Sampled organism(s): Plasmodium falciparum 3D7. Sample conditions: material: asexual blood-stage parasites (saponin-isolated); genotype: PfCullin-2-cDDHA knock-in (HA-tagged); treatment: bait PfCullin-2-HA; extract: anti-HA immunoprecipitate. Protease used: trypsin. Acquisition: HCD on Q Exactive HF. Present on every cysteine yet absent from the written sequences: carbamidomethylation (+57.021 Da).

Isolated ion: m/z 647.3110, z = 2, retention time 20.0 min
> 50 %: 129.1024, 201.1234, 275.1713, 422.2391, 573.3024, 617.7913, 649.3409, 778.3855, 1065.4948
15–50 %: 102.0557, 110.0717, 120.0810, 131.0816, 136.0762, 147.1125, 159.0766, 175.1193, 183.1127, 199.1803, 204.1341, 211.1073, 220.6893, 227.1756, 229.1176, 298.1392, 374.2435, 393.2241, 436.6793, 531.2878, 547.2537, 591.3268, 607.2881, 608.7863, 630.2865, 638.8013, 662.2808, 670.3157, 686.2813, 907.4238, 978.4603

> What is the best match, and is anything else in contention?
EVSAEEGAQFAR [secure]

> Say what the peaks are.
a2: 201.1234
y6: 649.3409
y10: 1065.4948
y7: 778.3855
y1: 175.1193
y8: 907.4238
precursor-NH3 2+: 638.8013
b3-H2O: 298.1392
y9: 978.4603
imm F: 120.0810
a1: 102.0557
b2-H2O: 211.1073
b2: 229.1176
y3: 393.2241

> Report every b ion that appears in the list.
b2.

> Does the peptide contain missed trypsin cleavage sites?
Missed cleavages: none.